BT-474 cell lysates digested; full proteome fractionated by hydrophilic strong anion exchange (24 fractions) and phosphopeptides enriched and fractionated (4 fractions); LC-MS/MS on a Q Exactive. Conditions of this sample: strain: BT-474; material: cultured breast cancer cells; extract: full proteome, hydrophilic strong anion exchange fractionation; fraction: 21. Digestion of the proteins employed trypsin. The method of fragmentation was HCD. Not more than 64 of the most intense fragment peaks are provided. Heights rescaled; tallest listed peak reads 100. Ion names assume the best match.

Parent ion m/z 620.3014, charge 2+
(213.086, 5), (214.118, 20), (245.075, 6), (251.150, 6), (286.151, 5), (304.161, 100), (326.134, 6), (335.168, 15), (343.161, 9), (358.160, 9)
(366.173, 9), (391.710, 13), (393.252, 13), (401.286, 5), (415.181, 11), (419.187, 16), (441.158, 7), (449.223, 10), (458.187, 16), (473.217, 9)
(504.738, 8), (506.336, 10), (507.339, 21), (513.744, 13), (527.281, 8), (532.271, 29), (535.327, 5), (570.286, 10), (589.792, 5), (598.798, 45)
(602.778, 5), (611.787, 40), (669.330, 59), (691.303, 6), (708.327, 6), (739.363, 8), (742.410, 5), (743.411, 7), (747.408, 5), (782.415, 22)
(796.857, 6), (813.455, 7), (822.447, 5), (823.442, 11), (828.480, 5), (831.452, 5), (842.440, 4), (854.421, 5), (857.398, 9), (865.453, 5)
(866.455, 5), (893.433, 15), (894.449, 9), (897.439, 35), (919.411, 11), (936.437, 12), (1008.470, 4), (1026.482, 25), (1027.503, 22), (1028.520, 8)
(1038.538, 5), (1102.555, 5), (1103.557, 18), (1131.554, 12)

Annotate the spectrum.
304.161 is y2; 419.187 is y3; 532.271 is y4; 669.330 is y5; 335.168 is y5(2+); 782.415 is y6; 391.710 is y6(2+); 897.439 is y7; 449.223 is y7(2+); 1026.482 is y8; 513.744 is y8(2+); 570.286 is y9(2+); 214.118 is b2; 343.161 is b3; 458.187 is b4; 708.327 is b6; 936.437 is b8; 286.151 is y2-18; 1008.470 is y8-18; 504.738 is y8-18(2+); 611.787 is prec-17(2+); 245.075 is internal ED; 251.150 is internal LH; 358.160 is internal LED; 366.173 is internal DLH

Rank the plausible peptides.
(carb)-GLEDLHLDER
Reliability: secure, 99%
Lower-ranked matches: n/a